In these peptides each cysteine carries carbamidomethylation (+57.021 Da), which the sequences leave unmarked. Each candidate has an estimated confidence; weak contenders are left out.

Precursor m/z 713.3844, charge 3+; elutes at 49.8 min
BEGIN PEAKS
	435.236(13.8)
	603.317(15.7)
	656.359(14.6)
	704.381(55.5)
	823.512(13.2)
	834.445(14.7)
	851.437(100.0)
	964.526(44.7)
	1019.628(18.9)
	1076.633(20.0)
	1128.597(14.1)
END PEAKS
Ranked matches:
* IANDTIAGLAAYIFTNSVQR | 60%
Observed mass: 2137.131 Da
Fragment ions:
603.32 → y5
704.38 → y6
851.44 → y7
964.53 → y8

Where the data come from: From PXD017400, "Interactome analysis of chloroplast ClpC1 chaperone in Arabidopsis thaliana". The sample under study is from Arabidopsis thaliana. enzyme=trypsin. MS instrument: Q Exactive.